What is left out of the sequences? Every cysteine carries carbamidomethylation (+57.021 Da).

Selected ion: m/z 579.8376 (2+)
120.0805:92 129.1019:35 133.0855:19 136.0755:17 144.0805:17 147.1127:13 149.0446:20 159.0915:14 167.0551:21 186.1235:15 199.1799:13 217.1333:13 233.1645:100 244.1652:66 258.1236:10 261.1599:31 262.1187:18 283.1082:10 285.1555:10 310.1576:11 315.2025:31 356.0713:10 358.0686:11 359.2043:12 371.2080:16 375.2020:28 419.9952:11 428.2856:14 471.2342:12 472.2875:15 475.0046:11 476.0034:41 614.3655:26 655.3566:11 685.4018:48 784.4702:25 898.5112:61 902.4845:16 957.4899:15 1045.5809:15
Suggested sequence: LFNVAWLAPK (confident, 99%)
PTMs: none | Formula: C58H87N13O12 | Mass error: +0.8 ppm | Explained intensity: 68% | Bonds covered: 9 of 9 | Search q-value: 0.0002 | Observed mass: 1157.661 Da
Matched peaks:
147.1127	y1
244.1652	y2
315.2025	y3
428.2856	y4
614.3655	y5
685.4018	y6
784.4702	y7
898.5112	y8
1045.5809	y9
261.1599	b2
375.2020	b3
129.1019	y1-H2O
233.1645	a2
258.1236	internal-AW
262.1187	internal-FN
285.1555	internal-NVA
371.2080	internal-AWL
471.2342	internal-NVAW
120.0805	F immonium
159.0915	W immonium

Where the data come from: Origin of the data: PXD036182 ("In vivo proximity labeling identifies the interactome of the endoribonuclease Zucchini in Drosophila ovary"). Source organism: Drosophila melanogaster. Experimental condition: material: ovary; extract: streptavidin-enriched biotinylated peptides. Protease used: trypsin. Instrument: Orbitrap Eclipse; fragmentation: HCD.